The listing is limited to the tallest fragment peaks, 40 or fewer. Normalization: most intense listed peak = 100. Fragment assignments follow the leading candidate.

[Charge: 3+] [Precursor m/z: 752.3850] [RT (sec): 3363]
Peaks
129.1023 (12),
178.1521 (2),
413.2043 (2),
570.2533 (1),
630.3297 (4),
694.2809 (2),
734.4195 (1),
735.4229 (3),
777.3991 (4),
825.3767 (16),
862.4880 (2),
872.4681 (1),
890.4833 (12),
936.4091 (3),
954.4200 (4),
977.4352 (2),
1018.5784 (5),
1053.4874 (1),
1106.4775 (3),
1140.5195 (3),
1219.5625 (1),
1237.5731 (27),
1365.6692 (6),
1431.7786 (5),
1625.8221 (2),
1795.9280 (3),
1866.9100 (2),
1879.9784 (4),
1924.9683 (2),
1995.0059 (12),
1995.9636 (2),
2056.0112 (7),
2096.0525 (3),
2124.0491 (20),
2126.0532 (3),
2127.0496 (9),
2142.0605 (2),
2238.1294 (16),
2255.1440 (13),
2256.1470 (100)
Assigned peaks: internal PSVE = 413.2043 | y5 = 570.2533 | b6 = 630.3297 | b7 = 777.3991 | y8 = 825.3767 | a8 = 862.4880 | b8-H2O = 872.4681 | b8 = 890.4833 | y9-H2O = 936.4091 | y9 = 954.4200 | b9 = 1018.5784 | y10 = 1053.4874 | y11 = 1140.5195 | y12-H2O = 1219.5625 | y12 = 1237.5731 | y13 = 1365.6692 | y15 = 1625.8221 | y17 = 1795.9280 | b18 = 1879.9784 | y18 = 1924.9683 | b19 = 1995.0059 | y19 = 2056.0112 | a20 = 2096.0525 | b20 = 2124.0491 | y20 = 2127.0496 | p = 2255.1440
Peptide matches:
  KAMEGIFIKPSVEPSAGHDEL (99%)
Calculated mass: 2254.1304 Da | Mass error: +1.2 ppm | Cleavages seen: 16 of 20 | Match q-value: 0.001 | From protein: Stromal cell-derived factor 2-like protein 1 (SDF2L1, Q9HCN8) | Order taken from the database: G5-I6, P14-A16, G17-H18

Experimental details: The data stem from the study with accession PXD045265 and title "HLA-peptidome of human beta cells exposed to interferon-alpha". Taxonomy: Homo sapiens. Conditions of this sample: strain: ECN90 beta-cell line; material: pancreatic beta cells; treatment: interferon-alpha; fraction: odd HPLC fractions pool. No protease was added before measurement. Acquisition instrument: Q Exactive HF.